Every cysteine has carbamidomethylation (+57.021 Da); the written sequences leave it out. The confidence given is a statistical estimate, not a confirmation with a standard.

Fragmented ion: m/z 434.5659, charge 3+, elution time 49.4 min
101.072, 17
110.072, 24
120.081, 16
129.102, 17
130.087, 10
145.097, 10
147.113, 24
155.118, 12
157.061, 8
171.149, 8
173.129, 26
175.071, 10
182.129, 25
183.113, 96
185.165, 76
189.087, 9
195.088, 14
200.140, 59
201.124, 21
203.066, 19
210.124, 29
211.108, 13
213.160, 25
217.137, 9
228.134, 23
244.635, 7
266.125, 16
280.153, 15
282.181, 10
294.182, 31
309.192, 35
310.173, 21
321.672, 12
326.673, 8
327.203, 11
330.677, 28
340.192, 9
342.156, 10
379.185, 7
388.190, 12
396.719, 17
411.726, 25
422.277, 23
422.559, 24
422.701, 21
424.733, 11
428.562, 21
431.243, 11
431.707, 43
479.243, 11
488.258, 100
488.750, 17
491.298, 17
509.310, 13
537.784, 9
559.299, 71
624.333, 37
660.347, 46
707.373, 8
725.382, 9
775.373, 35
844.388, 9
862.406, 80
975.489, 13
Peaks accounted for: a1 at 101.072 | imm(H) at 110.072 | imm(F) at 120.081 | y1-18 at 129.102 | y1-17 at 130.087 | y1 at 147.113 | internal-LS-28 at 173.129 | internal-SD-28 at 175.071 | internal-LS-18 at 183.113 | internal-VL-28 at 185.165 | internal-GH at 195.088 | a2 at 200.140 | internal-LS at 201.124 | internal-SD at 203.066 | b2-18 at 210.124 | b2-17 at 211.108 | internal-VL at 213.160 | b2 at 228.134 | y4^2 at 244.635 | internal-AGH at 266.125 | y5^2 at 280.153 | y2 at 294.182 | b3-18 at 309.192 | b3-17 at 310.173 | y6-18^2 at 321.672 | b3 at 327.203 | y6^2 at 330.677 | internal-GHF at 342.156 | y7-18^2 at 379.185 | y7^2 at 388.190 | b4-18 at 422.277 | y8-18^2 at 422.701 | p-18^3 at 428.562 | y3 at 431.243 | y8^2 at 431.707 | y9-18^2 at 479.243 | y4 at 488.258 | b5-18 at 509.310 | y10^2 at 537.784 | y5 at 559.299 | b6-18 at 624.333 | y6 at 660.347 | b7-18 at 725.382 | y7 at 775.373 | y8-18 at 844.388 | y8 at 862.406 | y9 at 975.489
Sequence: QVVLSDTAGHFK, probability 99%
Formula: C58H92N16O18; Monoisotopic mass: 1300.6776 Da; Precursor mass error: -1.3 ppm; Explained intensity: 85%; Backbone bonds with an ion: 10 of 11; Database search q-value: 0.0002; Protein match: Uncharacterized protein (WBGene00277740, A0A454XSC0); Organism: Pristionchus pacificus

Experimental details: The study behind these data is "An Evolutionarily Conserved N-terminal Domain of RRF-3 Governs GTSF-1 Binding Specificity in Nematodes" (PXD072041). The study covers Caenorhabditis briggsae and Pristionchus pacificus. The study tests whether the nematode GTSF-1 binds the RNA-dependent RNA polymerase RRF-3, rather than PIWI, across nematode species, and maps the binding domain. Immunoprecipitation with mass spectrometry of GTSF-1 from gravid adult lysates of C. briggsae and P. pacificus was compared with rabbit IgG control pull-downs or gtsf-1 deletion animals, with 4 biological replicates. The sample: material: whole animals (gravid adults); genotype: wild type; treatment: IgG control (rabbit IgG); time: adult; extract: immunoprecipitation. Proteolysis: trypsin. Data were collected with HCD fragmentation on Q Exactive Plus.